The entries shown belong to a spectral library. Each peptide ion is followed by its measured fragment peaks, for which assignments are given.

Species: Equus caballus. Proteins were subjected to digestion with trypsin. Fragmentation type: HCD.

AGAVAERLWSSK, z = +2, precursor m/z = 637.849
[141.07, 35]
[141.10, 32]
[143.12, 166] AV-CO internal
[147.08, 60]
[147.11, 440] y1
[155.08, 333]
[159.08, 232]
[159.09, 187] imm. W
[169.13, 41]
[171.08, 31]
[171.11, 105] AV internal
[175.12, 48]
[183.15, 35]
[187.07, 201]
[197.13, 32]
[199.11, 94]
[200.10, 793] b3
[201.12, 39]
[211.14, 32]
[212.10, 36]
[215.14, 63]
[216.13, 62] y2-H2O
[217.10, 33]
[226.16, 34]
[228.13, 45] GAV internal
[230.11, 36]
[230.15, 111]
[234.15, 382] y2
[235.11, 53]
[240.13, 58]
[244.09, 50]
[248.16, 107]
[254.15, 55]
[258.11, 36]
[263.10, 34]
[271.15, 37]
[271.18, 247] a4
[276.16, 37]
[299.14, 44]
[299.17, 137] b4
[309.12, 35]
[321.18, 322] y3
[325.19, 37]
[327.13, 258]
[345.14, 150]
[363.21, 33]
[404.25, 46]
[412.22, 32]
[471.26, 45]
[476.72, 32]
[488.76, 33] y8^2
[507.26, 139] y4
[538.30, 236] y9^2
[573.82, 130] y10^2
[597.39, 62]
[602.33, 154] y11^2
[612.34, 33]
[620.33, 56] y5
[628.84, 32] prec-H2O^2
[629.33, 39] prec-NH3^2
[641.37, 284]
[651.39, 31]
[655.35, 207] b7
[668.42, 128]
[679.34, 31]
[712.41, 494]
[740.44, 61] a8
[743.38, 32]
[756.42, 31]
[759.41, 37] y6-NH3
[768.44, 58] b8
[769.44, 106]
[776.44, 131] y6
[785.29, 57]
[804.44, 59]
[825.49, 150]
[826.47, 52]
[833.35, 128]
[848.43, 127]
[888.45, 49] y7-NH3
[905.48, 177] y7
[912.49, 41]
[915.51, 33]
[926.52, 226] a9
[930.48, 36]
[933.50, 31]
[954.52, 225] b9
[958.51, 164] y8-H2O
[959.50, 138] y8-NH3
[976.52, 999] y8
[1013.55, 121] a10
[1023.55, 61] b10-H2O
[1027.45, 150]
[1041.55, 160] b10
[1057.56, 40]
[1058.59, 52]
[1075.60, 267] y9
[1100.57, 120]
[1128.58, 110] b11
[1146.61, 152]
ID confidence: 0.99

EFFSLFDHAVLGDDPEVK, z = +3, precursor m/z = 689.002
[147.11, 151] y1
[156.08, 29]
[173.13, 79] SL-CO internal
[175.12, 23]
[181.11, 24] HA-CO internal
[186.09, 119]
[199.11, 66] PE-CO internal
[201.12, 48] SL internal
[204.10, 57]
[207.11, 115] FS-CO internal
[209.10, 94] HA internal
[217.10, 152] FS-H2O internal
[225.10, 40] DH-CO internal
[227.10, 334] PE internal
[228.17, 52] y2-H2O
[231.11, 433]
[235.11, 93] FS internal
[246.18, 424] y2
[249.12, 735] a2
[253.09, 98] DH internal
[259.11, 109] b2-H2O
[267.15, 38]
[277.12, 135] b2
[288.08, 26] GDD internal
[290.16, 26]
[308.17, 47] HAV internal
[324.13, 94] DHA internal
[326.17, 186] PEV internal
[330.18, 40]
[342.13, 51] DPE internal
[352.13, 31]
[357.21, 56] y3-H2O
[375.22, 36] y3
[378.18, 30]
[382.15, 32]
[400.16, 132] FDH internal
[406.18, 66] b3-H2O
[423.20, 47] DHAV internal
[436.26, 32]
[441.20, 22] DPEV internal
[443.21, 34]
[454.27, 29] y4-H2O
[465.21, 23]
[471.20, 122] FDHA internal
[472.22, 25]
[472.28, 999] y4
[475.20, 149]
[493.21, 77] b4-H2O
[513.25, 39] LFDH internal
[514.18, 42]
[536.28, 29]
[542.27, 42]
[556.29, 26]
[570.27, 97]
[572.28, 68]
[584.28, 73]
[587.30, 134] y5
[588.29, 54]
[590.30, 44] y11^2
[600.28, 64]
[613.24, 54]
[627.26, 40]
[643.32, 40]
[653.30, 36]
[655.36, 28]
[671.32, 151]
[683.35, 90]
[702.33, 43] y6
[708.33, 90]
[719.35, 33]
[726.33, 54]
[742.39, 35]
[747.35, 53]
[752.37, 26]
[759.35, 258] y7
[770.38, 98]
[790.39, 38]
[796.43, 28]
[800.38, 24]
[818.38, 99]
[821.41, 36] y15^2
[823.36, 32]
[872.44, 234] y8
[883.47, 51]
[917.45, 77]
[970.43, 50]
[971.51, 157] y9
[977.45, 45]
[1005.45, 77] b8-H2O
[1030.54, 37]
[1042.54, 114] y10
[1055.51, 23]
[1076.48, 83] b9-H2O
[1083.51, 39]
[1094.49, 23] b9
[1170.54, 79]
[1175.55, 39] b10-H2O
[1179.61, 33] y11
[1317.61, 65]
[1396.63, 28]
ID confidence: 0.99

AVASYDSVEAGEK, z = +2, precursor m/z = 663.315
[143.10, 12]
[143.12, 999] a2
[143.13, 23]
[147.11, 119] y1
[159.08, 97] AS internal
[159.11, 11] SV-CO internal
[166.06, 46]
[169.10, 12] SV-H2O internal
[171.11, 693] b2
[171.13, 15]
[173.09, 10]
[175.12, 18]
[187.07, 24] GE internal
[187.11, 18] SV internal
[197.13, 18]
[201.12, 14] VE-CO internal
[210.64, 11]
[212.10, 20]
[223.11, 127] SY-CO internal
[223.16, 10]
[226.12, 13]
[229.12, 19] VE internal
[233.09, 15] SY-H2O internal
[234.12, 12]
[240.13, 52]
[242.15, 113] b3
[251.10, 44] SY internal
[251.15, 61]
[258.11, 10] EAG internal
[258.15, 55] y2-H2O
[261.16, 18]
[276.16, 40] y2
[278.15, 11]
[279.10, 64] YD internal
[284.13, 20]
[284.16, 25]
[298.14, 14]
[304.13, 61] ASY-H2O internal
[311.17, 44] b4-H2O
[311.23, 10]
[312.23, 11]
[315.16, 17] y3-H2O
[316.15, 16] y3-NH3
[322.14, 12] ASY internal
[329.18, 17] b4
[333.18, 162] y3
[348.12, 17] SYD-H2O internal
[351.17, 13]
[360.19, 15]
[366.13, 64] SYD internal
[369.18, 11]
[386.20, 19] y4-H2O
[404.21, 379] y4
[426.20, 11]
[431.18, 13] DSVE internal
[435.15, 14]
[437.17, 45] ASYD internal
[453.16, 14] SYDS internal
[464.25, 19]
[506.18, 19]
[515.25, 55] y5-H2O
[533.26, 242] y5
[534.25, 53]
[541.23, 15]
[587.24, 13]
[605.26, 19]
[632.33, 97] y6
[716.28, 18]
[719.36, 297] y7
[734.29, 18]
[801.42, 12]
[816.37, 18] y8-H2O
[834.38, 330] y8
[966.55, 12]
[970.41, 18]
[982.43, 17]
[997.45, 205] y9
[1084.48, 214] y10
[1137.50, 22] y11-H2O
[1155.52, 244] y11
[1185.66, 12]
ID confidence: 0.99

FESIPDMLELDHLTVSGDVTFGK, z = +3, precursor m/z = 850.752
[143.12, 77]
[147.11, 240] y1
[155.08, 44]
[157.13, 77]
[159.09, 123]
[171.11, 96]
[173.09, 64]
[173.13, 286] SI-CO internal
[183.15, 41] IP-CO internal
[185.09, 46] PD-CO internal
[185.16, 37]
[186.09, 106]
[186.12, 107] y2-H2O
[187.14, 39] LT-CO internal
[197.13, 37] LT-H2O internal
[199.07, 109] ES-H2O internal
[199.18, 41]
[201.12, 163] SI internal
[204.13, 318] y2
[211.14, 95] IP internal
[213.09, 330] PD internal
[215.14, 101] LT internal
[217.08, 81] ES internal
[217.14, 78] ML-CO internal
[226.12, 81]
[230.11, 65]
[235.11, 72]
[240.10, 87]
[240.13, 37]
[242.15, 39]
[243.13, 45] LE internal
[244.09, 66]
[245.13, 83] ML internal
[246.13, 39]
[249.10, 41]
[249.12, 810] a2
[258.11, 112]
[258.15, 99]
[274.12, 266]
[276.16, 40]
[277.12, 967] b2
[344.13, 281] PDM internal
[346.14, 999] b3-H2O
[346.18, 97]
[351.20, 343] y3
[364.15, 532] b3
[423.17, 38]
[429.22, 75]
[431.23, 131]
[437.18, 144]
[452.25, 291] y4
[457.21, 96] IPDM internal
[476.27, 77]
[499.30, 45]
[500.31, 39]
[536.25, 41]
[551.32, 152] y5
[563.30, 87]
[586.26, 147] PDMLE internal
[607.29, 92]
[650.34, 88]
[699.33, 46]
[720.37, 120]
[723.36, 111] y7
[737.37, 218]
[762.35, 157]
[762.87, 72]
[808.41, 266]
[810.40, 255] y8
[814.36, 138]
[835.41, 72]
[853.41, 39]
[879.44, 190]
[909.47, 125] y9
[923.43, 75]
[931.47, 81] y17^2
[951.42, 189]
[980.49, 217]
[989.00, 36] y18^2
[1010.51, 268] y10
[1037.52, 361] y19^2
[1051.53, 115]
[1064.51, 150]
[1120.54, 35]
[1123.61, 125] y11
[1124.60, 40]
[1137.58, 37] y21^2
[1147.56, 73]
[1165.55, 102]
[1182.59, 79]
[1236.63, 40]
[1246.62, 89]
[1260.65, 157] y12
[1264.62, 80]
[1375.68, 117] y13
[1377.69, 41]
[1488.78, 78] y14
[1523.70, 111]
[1617.81, 38] y15
[1623.77, 36] b14-H2O
ID confidence: 0.99